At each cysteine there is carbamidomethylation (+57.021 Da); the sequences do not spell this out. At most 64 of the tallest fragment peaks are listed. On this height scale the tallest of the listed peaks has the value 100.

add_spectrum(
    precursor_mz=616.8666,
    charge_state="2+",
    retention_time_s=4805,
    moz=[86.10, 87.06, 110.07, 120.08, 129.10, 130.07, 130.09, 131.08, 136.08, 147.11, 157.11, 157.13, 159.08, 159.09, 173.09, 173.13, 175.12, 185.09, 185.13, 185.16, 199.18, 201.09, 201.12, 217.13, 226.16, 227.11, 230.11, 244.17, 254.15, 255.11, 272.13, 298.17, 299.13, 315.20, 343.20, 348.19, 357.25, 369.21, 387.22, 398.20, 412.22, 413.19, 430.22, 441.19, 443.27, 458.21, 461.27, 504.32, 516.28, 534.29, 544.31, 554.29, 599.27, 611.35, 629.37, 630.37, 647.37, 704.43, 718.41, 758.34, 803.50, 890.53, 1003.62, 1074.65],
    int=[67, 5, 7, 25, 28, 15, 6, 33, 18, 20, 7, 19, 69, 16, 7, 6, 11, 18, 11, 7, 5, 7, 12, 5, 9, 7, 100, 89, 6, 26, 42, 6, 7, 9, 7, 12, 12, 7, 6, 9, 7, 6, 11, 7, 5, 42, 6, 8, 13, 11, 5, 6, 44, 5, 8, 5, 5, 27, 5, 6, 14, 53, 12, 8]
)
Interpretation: SAALSVSIFIPK
Certainty: confident, 99%
Modified residues: none | Matched intensity: 62% | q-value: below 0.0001 | Source protein: Ubiquitin-like domain-containing protein (A0A7M7T9E3) | Protein positions: 42-53
Peak assignments:
m/z 230.11: b3
m/z 244.17: y2
m/z 159.08: b2
m/z 86.10: imm L/I
m/z 890.53: y8
m/z 131.08: a2
m/z 129.10: y1-18
m/z 704.43: y6
m/z 120.08: imm F
m/z 147.11: y1
m/z 157.13: internal AL-28
m/z 803.50: y7
m/z 201.12: internal LS
m/z 348.19: internal SIF
m/z 1003.62: y9
m/z 357.25: y3
m/z 185.13: internal AL
m/z 315.20: a4
m/z 226.16: y2-18
m/z 1074.65: y10
m/z 504.32: y4
m/z 343.20: b4
m/z 412.22: b5-18
m/z 130.09: y1-17
m/z 173.13: internal LS-28
m/z 461.27: internal SIFI
m/z 387.22: internal LSVS

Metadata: Source organism: Nasonia vitripennis. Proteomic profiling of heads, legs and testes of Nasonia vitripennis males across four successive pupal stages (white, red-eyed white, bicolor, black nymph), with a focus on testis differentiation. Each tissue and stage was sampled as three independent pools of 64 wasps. Digestion of the proteins employed trypsin. The data come from Q Exactive HF.